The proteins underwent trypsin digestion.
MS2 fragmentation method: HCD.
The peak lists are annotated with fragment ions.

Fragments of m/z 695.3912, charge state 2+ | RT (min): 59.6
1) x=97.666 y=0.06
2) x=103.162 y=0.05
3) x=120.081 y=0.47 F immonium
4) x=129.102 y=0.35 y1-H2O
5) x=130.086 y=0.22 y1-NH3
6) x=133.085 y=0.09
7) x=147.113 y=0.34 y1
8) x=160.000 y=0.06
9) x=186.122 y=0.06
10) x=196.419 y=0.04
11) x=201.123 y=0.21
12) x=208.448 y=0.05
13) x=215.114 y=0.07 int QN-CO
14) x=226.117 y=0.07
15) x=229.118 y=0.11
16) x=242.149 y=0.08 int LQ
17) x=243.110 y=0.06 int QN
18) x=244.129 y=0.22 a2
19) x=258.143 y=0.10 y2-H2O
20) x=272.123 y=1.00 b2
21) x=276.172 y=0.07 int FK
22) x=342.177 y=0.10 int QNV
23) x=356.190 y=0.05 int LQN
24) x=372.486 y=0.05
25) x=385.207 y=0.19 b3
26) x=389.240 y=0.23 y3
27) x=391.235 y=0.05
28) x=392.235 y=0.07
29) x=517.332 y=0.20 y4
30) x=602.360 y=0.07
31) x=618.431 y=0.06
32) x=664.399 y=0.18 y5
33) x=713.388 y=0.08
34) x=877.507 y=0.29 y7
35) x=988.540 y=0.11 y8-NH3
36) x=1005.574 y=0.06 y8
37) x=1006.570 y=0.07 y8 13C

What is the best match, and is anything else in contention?
[+43.0058]-DILQNVFKLEK [99%]

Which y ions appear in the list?
y1, y3, y4, y5, y7 and y8.